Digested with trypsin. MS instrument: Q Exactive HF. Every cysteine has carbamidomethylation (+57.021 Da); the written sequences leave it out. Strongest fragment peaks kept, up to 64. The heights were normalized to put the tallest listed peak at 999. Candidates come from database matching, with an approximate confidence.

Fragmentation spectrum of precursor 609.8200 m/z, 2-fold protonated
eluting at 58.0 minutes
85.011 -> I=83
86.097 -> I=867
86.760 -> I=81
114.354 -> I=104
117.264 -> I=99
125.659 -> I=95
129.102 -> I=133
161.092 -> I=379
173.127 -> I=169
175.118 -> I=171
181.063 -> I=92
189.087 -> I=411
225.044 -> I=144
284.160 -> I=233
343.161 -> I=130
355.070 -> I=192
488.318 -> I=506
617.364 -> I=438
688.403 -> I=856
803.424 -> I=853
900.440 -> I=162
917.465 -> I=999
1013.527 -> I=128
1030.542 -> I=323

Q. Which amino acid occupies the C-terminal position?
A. It is arginine (R).

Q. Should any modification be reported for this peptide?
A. No modifications to list.

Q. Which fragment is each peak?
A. 86.097 = imm(L/I), 161.092 = a2, 175.118 = y1, 189.087 = b2, 284.160 = b3-H2O, 343.161 = int LND, 488.318 = y4, 617.364 = y5, 688.403 = y6, 803.424 = y7, 900.440 = y8-NH3, 917.465 = y8, 1013.527 = y9-NH3, 1030.542 = y9

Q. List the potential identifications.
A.
1. TSLNDAESLLR: 99%

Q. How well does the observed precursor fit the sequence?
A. The error is +0.2 ppm relative to the theoretical m/z of 609.8199.

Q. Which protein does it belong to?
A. DUF883 family protein (O9570_19895, A0A0D6IHY0, Alcaligenes xylosoxydans), residues 20 to 30; it is shared, with other genes numbering 2.

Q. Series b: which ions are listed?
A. b2.